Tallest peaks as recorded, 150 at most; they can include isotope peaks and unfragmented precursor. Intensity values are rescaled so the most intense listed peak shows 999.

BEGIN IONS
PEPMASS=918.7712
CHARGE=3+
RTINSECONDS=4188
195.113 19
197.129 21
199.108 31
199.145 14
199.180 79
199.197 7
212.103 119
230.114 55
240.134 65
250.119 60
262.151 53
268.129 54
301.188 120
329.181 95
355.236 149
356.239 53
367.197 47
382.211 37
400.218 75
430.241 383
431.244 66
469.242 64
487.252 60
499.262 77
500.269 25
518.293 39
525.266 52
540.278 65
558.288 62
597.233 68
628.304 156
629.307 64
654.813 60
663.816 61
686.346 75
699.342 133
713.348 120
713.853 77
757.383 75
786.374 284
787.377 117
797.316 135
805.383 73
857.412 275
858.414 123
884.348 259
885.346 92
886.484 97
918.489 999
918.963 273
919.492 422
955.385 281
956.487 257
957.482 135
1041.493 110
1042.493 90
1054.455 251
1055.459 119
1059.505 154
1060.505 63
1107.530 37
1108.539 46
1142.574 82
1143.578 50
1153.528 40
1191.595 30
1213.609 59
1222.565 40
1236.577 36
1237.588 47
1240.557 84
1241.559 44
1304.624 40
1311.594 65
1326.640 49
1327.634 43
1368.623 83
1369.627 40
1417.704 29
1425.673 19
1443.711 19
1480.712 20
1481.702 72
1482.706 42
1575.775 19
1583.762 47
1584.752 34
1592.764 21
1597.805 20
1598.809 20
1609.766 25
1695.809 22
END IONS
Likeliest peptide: GTAVASAQANSTPTSVASVVASAES[+79.9663]PASR (0.99)
Monoisotopic mass: 2753.2869 Da
Precursor error: +1.8 ppm
Explained intensity: 61%
Bond coverage: 18 of 28
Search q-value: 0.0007
Protein's organism: Mus musculus
Observed mass: 2753.292 Da
Labelled peaks: 199.108 -> internal-TP | 199.145 -> internal-VV | 212.103 -> b3-H2O | 230.114 -> b3 | 262.151 -> y2 | 301.188 -> a4 | 329.181 -> b4 | 382.211 -> b5-H2O | 400.218 -> b5 | 430.241 -> y4 | 431.244 -> y4 13C | 469.242 -> b6-H2O | 487.252 -> b6 | 499.262 -> y5-H3PO4 | 500.269 -> y5-H3PO4 13C | 540.278 -> b7-H2O | 558.288 -> b7 | 597.233 -> y5 | 628.304 -> y6-H3PO4 | 629.307 -> y6-H3PO4 13C | 686.346 -> b8 | 699.342 -> y7-H3PO4 | 757.383 -> b9 | 786.374 -> y8-H3PO4 | 787.377 -> y8-H3PO4 13C | 797.316 -> y7 | 857.412 -> y9-H3PO4 | 858.414 -> y9-H3PO4 13C | 884.348 -> y8 | 885.346 -> y8 13C | 955.385 -> y9 | 956.487 -> y10-H3PO4 | 957.482 -> y10-H3PO4 13C | 1041.493 -> b12-H2O | 1042.493 -> b12-H2O 13C | 1054.455 -> y10 | 1055.459 -> y10 13C | 1059.505 -> b12 | 1060.505 -> b12 13C | 1142.574 -> y12-H3PO4 | 1143.578 -> y12-H3PO4 13C | 1153.528 -> y11 | 1213.609 -> y13-H3PO4 | 1240.557 -> y12 | 1241.559 -> y12 13C | 1311.594 -> y13 | 1326.640 -> b15-H2O | 1327.634 -> b15-H2O 13C | 1443.711 -> b16 | 1583.762 -> b18-H2O | 1584.752 -> b18-H2O 13C | 1597.805 -> y17-H3PO4 | 1598.809 -> y17-H3PO4 13C

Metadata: Species of origin: Mus musculus. Proteins were proteolysed with trypsin. Mass spectrometer: Q Exactive HF-X. Fragmentation method: HCD.